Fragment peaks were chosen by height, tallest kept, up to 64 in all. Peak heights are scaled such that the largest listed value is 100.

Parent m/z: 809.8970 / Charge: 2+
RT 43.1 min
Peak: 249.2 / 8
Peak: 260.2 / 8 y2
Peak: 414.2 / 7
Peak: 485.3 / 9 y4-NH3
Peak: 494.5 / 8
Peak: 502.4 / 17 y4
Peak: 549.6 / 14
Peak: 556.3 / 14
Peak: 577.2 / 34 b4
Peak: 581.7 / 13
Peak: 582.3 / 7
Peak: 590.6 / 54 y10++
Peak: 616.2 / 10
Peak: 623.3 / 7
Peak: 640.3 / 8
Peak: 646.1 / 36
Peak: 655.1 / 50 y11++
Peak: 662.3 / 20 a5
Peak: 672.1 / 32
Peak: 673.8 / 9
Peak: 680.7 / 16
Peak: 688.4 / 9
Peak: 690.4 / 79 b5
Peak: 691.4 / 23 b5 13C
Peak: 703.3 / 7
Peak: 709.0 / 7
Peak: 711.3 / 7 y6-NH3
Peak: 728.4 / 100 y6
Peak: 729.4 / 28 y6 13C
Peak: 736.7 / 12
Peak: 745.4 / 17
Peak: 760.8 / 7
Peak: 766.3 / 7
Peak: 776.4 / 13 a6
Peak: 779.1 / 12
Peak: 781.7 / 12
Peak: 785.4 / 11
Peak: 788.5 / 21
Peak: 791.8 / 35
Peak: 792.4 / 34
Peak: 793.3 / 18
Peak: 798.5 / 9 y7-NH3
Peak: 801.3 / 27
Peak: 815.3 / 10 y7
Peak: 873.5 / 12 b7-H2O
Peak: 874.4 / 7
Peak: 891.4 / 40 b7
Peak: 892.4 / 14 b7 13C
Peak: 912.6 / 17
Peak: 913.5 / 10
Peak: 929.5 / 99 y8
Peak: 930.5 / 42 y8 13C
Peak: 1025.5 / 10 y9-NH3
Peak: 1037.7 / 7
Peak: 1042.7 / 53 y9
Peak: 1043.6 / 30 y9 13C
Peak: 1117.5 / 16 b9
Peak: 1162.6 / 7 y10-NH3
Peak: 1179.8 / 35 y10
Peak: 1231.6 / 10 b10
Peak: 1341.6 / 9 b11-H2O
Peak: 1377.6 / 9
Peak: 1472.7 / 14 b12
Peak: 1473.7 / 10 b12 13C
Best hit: YFEHINSPENQIK (99%)
Calculated mass: 1617.7787 Da; Bonds covered: 10 of 12; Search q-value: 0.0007; Observed mass: 1617.779 Da

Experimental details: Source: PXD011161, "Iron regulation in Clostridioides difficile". Source organism: Clostridioides difficile 050-P50-2011. Experimental condition: material: cells (cytoplasmic proteome); genotype: wild type; treatment: high iron; dose: 15 µM iron; time: exponential growth phase; medium: Clostridium difficile minimal medium (CDMM). Protease for the digest: trypsin. Mass spectrometer LTQ Orbitrap Elite, fragmentation CID. Expect fragment mass errors of up to 0.5 m/z.